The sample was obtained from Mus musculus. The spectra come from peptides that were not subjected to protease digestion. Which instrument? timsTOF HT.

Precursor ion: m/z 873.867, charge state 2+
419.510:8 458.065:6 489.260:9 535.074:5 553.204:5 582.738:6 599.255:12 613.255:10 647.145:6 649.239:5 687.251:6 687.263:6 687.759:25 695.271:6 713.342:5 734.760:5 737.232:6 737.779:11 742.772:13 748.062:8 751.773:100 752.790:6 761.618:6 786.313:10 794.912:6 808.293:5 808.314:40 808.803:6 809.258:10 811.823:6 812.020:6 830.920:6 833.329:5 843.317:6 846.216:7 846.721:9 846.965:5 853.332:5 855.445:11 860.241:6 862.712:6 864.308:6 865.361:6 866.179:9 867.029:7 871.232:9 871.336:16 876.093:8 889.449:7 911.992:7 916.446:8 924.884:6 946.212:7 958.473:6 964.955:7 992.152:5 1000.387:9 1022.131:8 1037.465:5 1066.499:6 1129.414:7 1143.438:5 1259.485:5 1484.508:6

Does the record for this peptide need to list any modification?
No reportable modification.

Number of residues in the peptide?
It contains 14 residues.

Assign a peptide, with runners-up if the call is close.
DPREDEEEEEDELL
Match probability: 0.99

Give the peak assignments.
489.260 = y4; 613.255 = b5; 687.251 = b11(2+); 742.772 = b12-18(2+); 751.773 = b12(2+); 808.314 = b13(2+); 853.332 = b7-18; 865.361 = prec-17(2+); 871.336 = b7; 1000.387 = b8; 1129.414 = b9; 1484.508 = b12-18